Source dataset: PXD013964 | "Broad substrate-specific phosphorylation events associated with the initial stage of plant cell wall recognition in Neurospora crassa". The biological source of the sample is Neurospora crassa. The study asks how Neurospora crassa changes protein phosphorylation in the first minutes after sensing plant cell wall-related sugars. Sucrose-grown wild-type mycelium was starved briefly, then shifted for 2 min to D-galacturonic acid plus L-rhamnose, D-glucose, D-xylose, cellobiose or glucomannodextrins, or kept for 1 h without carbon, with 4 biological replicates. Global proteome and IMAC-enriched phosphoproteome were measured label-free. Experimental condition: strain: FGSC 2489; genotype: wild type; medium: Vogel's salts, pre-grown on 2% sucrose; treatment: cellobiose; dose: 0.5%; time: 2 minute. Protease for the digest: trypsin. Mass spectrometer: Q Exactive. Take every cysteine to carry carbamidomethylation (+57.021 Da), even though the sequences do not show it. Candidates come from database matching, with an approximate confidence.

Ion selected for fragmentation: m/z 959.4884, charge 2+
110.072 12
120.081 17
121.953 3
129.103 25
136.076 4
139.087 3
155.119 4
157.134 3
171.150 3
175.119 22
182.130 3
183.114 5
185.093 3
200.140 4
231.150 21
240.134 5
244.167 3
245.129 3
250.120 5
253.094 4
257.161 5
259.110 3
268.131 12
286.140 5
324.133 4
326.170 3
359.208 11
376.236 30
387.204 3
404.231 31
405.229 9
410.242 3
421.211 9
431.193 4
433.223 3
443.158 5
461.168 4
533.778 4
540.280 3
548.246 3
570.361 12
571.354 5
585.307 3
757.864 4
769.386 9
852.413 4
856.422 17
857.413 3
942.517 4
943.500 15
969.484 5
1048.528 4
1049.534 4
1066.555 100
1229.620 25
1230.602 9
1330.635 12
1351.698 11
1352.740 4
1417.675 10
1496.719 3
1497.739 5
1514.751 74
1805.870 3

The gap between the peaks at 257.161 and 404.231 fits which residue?
The gap is 147.070, which matches phenylalanine (F), residue mass 147.068.

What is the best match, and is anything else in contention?
KAGFPSTYPISTQTYTR
Probability: 99%
Other contenders: none

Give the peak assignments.
120.081: Imm-F, 136.076: Imm-Y, 175.119: y1, 182.130: b2-H2O, 183.114: b2-NH3, 185.093: int. PS, 200.140: b2, 240.134: b3-NH3, 245.129: int. FP, 257.161: b3, 268.131: int. PST-H2O, 286.140: int. PST, 376.236: a4, 387.204: b4-NH3, 404.231: b4, 533.778: y9^2, 540.280: y4, 769.386: y6, 852.413: b8, 856.422: y7, 1048.528: y9-H2O, 1049.534: y9-NH3, 1066.555: y9, 1229.620: y10, 1417.675: y12, 1496.719: y13-H2O, 1497.739: y13-NH3, 1514.751: y13

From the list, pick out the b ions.
b2, b3, b4 and b8.

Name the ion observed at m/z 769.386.
The m/z 769.386 peak is y6, meaning the last 6 residues (TQTYTR), charge 1+.

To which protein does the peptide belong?
Adenylosuccinate lyase (ad-4, Q7SBI4), residues 225 to 241.

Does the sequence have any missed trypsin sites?
Missed sites: 1, after K1.